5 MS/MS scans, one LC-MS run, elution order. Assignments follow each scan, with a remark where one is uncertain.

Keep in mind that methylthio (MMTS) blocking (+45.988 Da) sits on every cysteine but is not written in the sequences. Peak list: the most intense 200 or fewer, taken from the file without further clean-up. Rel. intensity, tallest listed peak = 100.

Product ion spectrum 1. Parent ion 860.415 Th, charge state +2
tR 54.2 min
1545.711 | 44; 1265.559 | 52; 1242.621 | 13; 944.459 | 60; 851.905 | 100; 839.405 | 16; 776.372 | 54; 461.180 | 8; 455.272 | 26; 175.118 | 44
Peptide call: LANRPNYDNIAMGDR
Estimated confidence: 90%
Monoisotopic mass: 1718.8159 Da
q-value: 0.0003
Order taken from the database: L1-R4, P5-D8, N9-A11, M12-D14
What each peak is: 851.905 is precursor-NH3++; 944.459 is b_8+; 776.372 is y_7+; 1265.559 is y_11+; 1545.711 is b_14+; 175.118 is y_1+; 455.272 is b_4+; 1242.621 is b_11+; 461.180 is y_4-NH3+

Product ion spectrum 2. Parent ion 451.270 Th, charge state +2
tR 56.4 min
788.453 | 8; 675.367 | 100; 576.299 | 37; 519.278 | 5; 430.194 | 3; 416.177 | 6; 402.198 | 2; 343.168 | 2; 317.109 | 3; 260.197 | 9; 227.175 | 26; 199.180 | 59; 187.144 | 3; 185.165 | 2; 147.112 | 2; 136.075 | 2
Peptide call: LIVGGSDLK
Estimated confidence: 99%
Monoisotopic mass: 900.5280 Da
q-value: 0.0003
Order taken from the database: G5-D7
What each peak is: 675.367 is y_7+; 199.180 is a_2+; 576.299 is y_6+; 227.175 is b_2+; 260.197 is y_2+; 788.453 is y_8+; 519.278 is y_5+; 317.109 is internal-GGSD; 147.112 is y_1+

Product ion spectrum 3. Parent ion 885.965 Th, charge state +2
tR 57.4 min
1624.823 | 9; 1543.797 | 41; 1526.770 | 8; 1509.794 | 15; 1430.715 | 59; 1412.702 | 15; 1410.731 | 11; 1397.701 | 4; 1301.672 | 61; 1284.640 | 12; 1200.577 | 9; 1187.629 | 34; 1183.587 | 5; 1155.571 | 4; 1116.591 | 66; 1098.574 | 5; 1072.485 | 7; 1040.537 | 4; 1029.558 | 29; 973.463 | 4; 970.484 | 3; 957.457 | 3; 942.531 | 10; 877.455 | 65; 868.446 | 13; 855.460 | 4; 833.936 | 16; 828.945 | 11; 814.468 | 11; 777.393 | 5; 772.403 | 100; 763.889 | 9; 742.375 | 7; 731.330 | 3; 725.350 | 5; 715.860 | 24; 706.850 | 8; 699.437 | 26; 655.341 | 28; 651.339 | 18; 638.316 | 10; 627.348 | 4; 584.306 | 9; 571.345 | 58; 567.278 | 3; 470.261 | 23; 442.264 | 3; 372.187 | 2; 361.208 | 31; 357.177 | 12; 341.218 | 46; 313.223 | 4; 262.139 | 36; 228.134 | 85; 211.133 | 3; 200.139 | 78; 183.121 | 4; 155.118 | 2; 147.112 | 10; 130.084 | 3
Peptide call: unknown

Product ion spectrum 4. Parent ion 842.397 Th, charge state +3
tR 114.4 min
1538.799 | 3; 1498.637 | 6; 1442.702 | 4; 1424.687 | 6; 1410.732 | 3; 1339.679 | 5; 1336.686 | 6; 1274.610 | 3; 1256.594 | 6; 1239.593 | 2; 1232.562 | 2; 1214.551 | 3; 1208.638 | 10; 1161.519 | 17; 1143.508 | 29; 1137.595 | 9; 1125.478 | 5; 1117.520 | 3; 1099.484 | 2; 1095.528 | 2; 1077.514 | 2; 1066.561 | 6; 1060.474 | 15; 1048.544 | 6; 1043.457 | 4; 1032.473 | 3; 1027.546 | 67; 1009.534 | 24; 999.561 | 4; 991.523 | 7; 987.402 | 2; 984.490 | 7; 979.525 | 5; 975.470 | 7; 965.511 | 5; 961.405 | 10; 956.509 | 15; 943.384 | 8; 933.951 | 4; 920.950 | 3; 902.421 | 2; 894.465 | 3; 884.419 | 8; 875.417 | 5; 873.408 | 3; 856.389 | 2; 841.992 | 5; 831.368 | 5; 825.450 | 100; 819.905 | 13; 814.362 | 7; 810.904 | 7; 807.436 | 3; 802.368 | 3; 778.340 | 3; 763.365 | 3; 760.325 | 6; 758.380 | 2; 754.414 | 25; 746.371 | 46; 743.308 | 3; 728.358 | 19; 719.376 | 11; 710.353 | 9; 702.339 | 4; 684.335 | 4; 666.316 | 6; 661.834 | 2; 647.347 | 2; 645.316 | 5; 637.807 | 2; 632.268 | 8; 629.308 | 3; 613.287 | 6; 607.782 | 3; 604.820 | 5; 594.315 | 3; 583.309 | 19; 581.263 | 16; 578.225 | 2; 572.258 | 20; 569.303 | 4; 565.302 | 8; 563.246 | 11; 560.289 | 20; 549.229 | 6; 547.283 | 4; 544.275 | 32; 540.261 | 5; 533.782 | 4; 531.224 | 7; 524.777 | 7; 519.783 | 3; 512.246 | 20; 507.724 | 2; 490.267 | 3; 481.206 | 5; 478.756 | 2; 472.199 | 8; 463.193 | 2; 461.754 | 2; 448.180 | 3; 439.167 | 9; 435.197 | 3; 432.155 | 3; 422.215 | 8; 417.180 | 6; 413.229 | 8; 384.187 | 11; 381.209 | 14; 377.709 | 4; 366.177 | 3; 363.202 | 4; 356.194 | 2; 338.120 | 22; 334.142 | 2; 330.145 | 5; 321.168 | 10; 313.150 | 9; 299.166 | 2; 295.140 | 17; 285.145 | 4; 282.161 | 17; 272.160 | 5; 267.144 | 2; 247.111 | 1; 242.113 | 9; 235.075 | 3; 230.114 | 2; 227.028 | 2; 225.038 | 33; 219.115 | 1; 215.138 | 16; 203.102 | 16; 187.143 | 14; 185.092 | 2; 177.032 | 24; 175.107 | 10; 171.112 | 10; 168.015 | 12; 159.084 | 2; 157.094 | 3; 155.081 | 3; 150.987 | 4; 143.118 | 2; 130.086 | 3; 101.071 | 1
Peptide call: TTPPSVYPLAPGSAAQTNSM[+15.9949]VTLGC
Estimated confidence: 85%
Monoisotopic mass: 2524.1648 Da
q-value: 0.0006
Order taken from the database: P3-V6, P8-L9, P11-A14, T17-V21
What each peak is: 1027.546 is b_10+; 746.371 is b_7+; 225.038 is y_2+; 544.275 is internal-PPSVY; 1009.534 is b_10-H2O+; 338.120 is y_3+; 512.246 is internal-PGSAAQ; 728.358 is b_7-H2O+; 583.309 is b_6+; 203.102 is b_2+; 956.509 is b_9+; 168.015 is y_1+; 384.187 is internal-PGSAA; 175.107 is a_2+; 242.113 is internal-PGS; 439.167 is y_4+; 313.150 is internal-APGS; 565.302 is b_6-H2O+; 1498.637 is y_15+; 272.160 is a_3+; 1339.679 is b_14+; 1410.732 is b_15+; 1538.799 is b_16+; 334.142 is internal-SM[+15.9949]V; 987.402 is y_9+; 230.114 is internal-SAA; 185.092 is b_2-H2O+; 101.071 is immonium Q

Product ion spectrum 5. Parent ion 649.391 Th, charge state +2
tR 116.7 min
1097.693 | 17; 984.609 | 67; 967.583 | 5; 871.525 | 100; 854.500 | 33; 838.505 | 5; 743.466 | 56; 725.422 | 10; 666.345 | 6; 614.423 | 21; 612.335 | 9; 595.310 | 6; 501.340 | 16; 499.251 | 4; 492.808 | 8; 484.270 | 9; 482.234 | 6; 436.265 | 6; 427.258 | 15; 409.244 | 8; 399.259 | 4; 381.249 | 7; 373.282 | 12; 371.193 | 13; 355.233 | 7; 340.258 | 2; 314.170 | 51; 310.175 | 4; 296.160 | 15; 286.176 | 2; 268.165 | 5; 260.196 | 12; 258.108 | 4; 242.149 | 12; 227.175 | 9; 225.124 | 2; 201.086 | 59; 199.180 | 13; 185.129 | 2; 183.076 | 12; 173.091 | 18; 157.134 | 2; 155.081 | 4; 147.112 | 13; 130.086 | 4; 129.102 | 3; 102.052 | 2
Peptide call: none found

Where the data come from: The enzyme used for digestion was trypsin. MS instrument: LTQ Orbitrap Elite.